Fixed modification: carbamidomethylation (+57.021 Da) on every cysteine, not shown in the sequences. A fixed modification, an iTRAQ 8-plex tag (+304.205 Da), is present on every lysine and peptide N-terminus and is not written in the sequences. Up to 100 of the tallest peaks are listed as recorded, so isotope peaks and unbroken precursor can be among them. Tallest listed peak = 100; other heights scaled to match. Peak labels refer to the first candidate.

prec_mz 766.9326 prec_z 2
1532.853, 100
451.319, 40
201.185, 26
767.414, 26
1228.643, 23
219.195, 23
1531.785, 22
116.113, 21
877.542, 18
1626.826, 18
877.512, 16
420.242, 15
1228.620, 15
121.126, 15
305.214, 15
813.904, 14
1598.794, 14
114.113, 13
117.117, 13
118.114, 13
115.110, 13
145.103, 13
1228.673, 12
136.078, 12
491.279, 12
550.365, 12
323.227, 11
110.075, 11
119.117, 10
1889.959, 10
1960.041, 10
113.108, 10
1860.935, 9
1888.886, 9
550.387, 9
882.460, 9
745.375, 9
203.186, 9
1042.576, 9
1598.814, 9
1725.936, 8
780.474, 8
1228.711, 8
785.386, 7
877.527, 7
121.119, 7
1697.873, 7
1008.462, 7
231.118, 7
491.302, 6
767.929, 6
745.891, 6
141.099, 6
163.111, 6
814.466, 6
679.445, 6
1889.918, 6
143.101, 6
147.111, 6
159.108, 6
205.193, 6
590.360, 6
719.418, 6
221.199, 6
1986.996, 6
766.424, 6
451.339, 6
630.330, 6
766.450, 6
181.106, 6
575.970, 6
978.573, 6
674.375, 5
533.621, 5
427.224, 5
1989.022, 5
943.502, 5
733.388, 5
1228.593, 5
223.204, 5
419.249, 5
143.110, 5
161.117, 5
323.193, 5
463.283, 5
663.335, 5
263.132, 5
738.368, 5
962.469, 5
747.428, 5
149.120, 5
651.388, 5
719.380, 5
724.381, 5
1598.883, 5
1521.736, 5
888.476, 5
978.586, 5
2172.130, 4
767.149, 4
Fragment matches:
* 113.108 = tag reporter
* 114.113 = tag reporter
* 115.110 = tag reporter
* 116.113 = tag reporter
* 117.117 = tag reporter
* 118.114 = tag reporter
* 119.117 = tag reporter
* 121.119 = tag reporter
* 136.078 = imm. Y
* 305.214 = tag ion
* 451.319 = y1
* 590.360 = b2
* 651.388 = y3
* 814.466 = y4
* 882.460 = b4
* 943.502 = y5
* 1042.576 = y6
* 1532.853 = p
Best candidate: WVEYAEK
Assignment confidence: 0.90
PTMs: only the fixed ones
Formula: C58[13C]14H109N15[15N]2O19
Precursor error: +0.7 ppm
Explained intensity: 30%

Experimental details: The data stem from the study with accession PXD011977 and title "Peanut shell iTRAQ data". The sample is from Arachis hypogaea. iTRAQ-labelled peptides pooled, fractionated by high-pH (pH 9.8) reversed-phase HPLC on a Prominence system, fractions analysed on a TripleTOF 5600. Sample conditions: run type: fraction series; material: shell; extract: high-pH reversed-phase peptide fraction; itraq channels: mixed treatment conditions. Digestion was done with trypsin. Spectra were acquired on TripleTOF 5600.